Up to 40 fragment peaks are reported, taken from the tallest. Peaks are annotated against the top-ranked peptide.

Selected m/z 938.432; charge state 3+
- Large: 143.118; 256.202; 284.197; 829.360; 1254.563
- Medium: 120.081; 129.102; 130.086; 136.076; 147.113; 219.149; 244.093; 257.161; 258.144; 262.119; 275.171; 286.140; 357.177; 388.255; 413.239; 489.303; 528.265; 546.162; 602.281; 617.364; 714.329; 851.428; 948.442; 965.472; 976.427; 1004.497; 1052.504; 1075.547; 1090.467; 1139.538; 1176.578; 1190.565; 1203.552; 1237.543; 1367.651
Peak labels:
147.113 y1 +K
275.171 y2 +Q
388.255 y3 +I
489.303 y4 +T
617.364 y5 +Q
851.428 y7 +SM(+15.99)
965.472 y8 +N
1052.504 y9 +S
1139.538 y10 +S
1254.563 y11 +D
1367.651 y12 +L
284.197 b2 +(+57.02)-LL
413.239 b3 +E
528.265 b4 +D
714.329 b6 +GE
829.360 b7 +D
976.427 b8 +F
1090.467 b9 +N
1203.552 b10 +L
129.102 y1-18
130.086 y1-17
257.161 y2-18
258.144 y2-17
948.442 y8-17
1190.565 y11-64
1237.543 y11-17
143.118 a1
256.202 a2
244.093 internal GDA
262.119 internal FN
286.140 internal LGD
357.177 internal LGDA
120.081 imm. F
Interpretation: (+57.02)-LLEDGEDFNLGDALDSSNSM(+15.99)QTIQK
Confidence in the match: fair
Neutral mass: 2812.274 Da

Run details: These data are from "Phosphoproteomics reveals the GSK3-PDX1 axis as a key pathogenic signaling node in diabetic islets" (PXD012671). The study's record names Homo sapiens and Mus musculus. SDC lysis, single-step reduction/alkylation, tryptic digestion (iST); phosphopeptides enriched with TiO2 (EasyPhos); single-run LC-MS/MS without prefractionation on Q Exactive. Experimental condition: material: pancreatic islets. Proteolytic enzyme: trypsin. Which instrument and fragmentation? Q Exactive and HCD.